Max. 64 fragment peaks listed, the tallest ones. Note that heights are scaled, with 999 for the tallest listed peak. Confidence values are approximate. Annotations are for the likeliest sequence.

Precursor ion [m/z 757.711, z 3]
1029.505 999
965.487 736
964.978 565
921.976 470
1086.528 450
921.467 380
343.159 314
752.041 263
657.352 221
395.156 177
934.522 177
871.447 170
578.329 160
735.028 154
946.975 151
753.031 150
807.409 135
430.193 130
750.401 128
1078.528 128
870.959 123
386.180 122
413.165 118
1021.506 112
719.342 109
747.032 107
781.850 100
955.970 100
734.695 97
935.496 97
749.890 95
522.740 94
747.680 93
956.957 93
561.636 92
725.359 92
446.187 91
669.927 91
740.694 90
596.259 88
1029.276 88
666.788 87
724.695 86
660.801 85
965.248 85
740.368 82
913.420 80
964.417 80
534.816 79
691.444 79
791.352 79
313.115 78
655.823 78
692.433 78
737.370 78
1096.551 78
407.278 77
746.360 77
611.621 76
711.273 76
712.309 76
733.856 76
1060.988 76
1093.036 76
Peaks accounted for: 343.159 is b_3+, 413.165 is b_4-NH3+, 430.193 is b_4+, 446.187 is internal ESTQ, 578.329 is y_5+, 660.801 is b_11-NH3++, 749.890 is y_12++, 752.041 is p-NH3+++, 781.850 is b_13-H2O++, 921.467 is y_15++, 921.976 is y_15++ 13C, 955.970 is y_16-H2O++, 964.978 is y_16++, 965.487 is y_16++ 13C, 1029.505 is y_17++, 1086.528 is y_18++
Proposed peptide: VNESTQNWHQLENIGNFIK, 0.90
Molecular formula: C100H151N29O32
Theoretical neutral mass: 2270.1080 Da
Explained intensity: 51%
Cleavages seen: 6 of 18
Neutral mass: 2270.111 Da

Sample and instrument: The sample derives from Ovis aries. Digestion was done with trypsin. MS used: timsTOF Pro.